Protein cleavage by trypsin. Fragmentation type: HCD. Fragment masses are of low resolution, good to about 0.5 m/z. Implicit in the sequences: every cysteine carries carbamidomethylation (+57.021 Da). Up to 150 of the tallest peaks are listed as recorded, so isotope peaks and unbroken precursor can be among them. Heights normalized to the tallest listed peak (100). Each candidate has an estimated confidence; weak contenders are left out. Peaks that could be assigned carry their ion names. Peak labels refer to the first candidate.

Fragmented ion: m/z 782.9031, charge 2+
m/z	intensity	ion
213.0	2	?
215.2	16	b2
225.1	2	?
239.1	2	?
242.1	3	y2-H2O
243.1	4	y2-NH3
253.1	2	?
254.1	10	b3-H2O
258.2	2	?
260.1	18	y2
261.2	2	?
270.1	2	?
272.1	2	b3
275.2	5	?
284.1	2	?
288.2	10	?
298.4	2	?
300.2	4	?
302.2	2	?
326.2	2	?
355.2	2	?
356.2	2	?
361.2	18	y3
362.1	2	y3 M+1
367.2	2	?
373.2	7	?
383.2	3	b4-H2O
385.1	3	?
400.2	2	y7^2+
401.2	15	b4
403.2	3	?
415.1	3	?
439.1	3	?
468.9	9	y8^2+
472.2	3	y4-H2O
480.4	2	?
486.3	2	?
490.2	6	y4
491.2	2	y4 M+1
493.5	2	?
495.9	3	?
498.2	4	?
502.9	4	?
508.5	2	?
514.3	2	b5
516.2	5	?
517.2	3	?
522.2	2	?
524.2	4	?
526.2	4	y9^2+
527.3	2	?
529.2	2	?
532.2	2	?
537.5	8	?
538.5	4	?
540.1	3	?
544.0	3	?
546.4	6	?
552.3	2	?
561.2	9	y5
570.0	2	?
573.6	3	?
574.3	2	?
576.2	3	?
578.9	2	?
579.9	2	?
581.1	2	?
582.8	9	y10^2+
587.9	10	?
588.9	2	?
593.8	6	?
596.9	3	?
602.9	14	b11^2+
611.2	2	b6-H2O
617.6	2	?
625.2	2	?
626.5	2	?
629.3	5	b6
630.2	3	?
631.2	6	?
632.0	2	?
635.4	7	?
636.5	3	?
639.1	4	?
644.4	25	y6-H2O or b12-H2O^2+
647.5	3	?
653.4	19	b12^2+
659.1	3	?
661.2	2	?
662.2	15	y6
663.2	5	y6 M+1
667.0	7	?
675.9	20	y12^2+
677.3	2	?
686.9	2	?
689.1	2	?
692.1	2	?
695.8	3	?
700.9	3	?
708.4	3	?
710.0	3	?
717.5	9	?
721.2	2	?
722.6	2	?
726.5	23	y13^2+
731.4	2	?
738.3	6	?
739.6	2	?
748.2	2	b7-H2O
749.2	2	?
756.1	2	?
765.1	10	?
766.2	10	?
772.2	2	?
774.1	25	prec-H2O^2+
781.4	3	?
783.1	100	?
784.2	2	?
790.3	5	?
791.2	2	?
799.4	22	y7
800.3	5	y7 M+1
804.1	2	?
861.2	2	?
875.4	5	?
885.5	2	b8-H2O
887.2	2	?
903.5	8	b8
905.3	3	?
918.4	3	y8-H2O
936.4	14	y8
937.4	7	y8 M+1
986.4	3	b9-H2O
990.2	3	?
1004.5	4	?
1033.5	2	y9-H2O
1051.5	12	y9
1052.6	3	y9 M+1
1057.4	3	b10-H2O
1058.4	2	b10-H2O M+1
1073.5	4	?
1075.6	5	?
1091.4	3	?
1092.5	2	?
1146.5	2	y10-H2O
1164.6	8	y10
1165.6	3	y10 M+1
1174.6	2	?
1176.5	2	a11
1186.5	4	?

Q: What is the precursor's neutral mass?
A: By the relation M = (m/z − 1.00728) × 2, M is 1563.792 Da.

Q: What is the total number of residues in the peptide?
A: The peptide has 14 residues.

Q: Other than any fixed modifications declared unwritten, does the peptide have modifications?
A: Modifications to report: none.

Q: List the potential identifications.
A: LTGELDHHTAETLK, 99%

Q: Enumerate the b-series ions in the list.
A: b2, b3, b4, b5, b6, b8, b11 and b12.

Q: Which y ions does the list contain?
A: y2, y3, y4, y5, y6, y7, y8, y9, y10, y12 and y13.